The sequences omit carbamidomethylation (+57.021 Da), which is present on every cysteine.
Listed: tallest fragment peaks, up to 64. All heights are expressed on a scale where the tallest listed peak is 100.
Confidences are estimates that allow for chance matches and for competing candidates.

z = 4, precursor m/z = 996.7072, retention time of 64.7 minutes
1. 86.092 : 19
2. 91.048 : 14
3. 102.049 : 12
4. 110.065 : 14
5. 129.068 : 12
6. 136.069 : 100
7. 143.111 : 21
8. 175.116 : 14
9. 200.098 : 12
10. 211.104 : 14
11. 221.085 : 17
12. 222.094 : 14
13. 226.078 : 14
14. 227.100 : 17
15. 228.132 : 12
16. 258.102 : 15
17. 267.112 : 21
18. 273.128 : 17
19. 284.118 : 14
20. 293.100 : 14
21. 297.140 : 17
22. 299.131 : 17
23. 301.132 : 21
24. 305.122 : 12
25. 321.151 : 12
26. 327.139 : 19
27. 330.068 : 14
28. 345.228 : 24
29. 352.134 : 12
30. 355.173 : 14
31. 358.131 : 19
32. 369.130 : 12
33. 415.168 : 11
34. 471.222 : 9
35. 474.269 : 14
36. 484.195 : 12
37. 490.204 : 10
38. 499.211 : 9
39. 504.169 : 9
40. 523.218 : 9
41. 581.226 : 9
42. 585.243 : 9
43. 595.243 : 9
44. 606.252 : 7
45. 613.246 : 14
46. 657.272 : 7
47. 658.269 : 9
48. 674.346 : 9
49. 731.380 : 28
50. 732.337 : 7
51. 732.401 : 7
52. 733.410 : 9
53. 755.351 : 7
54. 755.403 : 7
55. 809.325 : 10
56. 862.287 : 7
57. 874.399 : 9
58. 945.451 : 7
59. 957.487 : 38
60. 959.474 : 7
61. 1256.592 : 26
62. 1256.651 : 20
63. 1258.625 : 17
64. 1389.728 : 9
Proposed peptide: MYGEAQENVYYYITTLNENYHMPAMPEGAEEGIR [0.90]
Modifications: none; Error: +12.8 ppm; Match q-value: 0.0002
Explained peaks:
y1 175.12
a2 267.11
y3 345.23
b3 352.13
int NYH 415.17
int QENV 471.22
y4 474.27
int YYY 490.20
int PEGAEE 613.25
y6 674.35
y7 731.38
b7 809.33
y9 957.49
y12 1256.59

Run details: Phosphoproteomic-style LC-MS/MS runs of what is probably Klebsiella pneumoniae, with peptides enriched by hydroxy acid-modified metal oxide chromatography (HAMMOC). Runs include enriched samples, a precipitate fraction and a magA-labelled sample set, each in duplicate. The enzyme used for digestion was trypsin.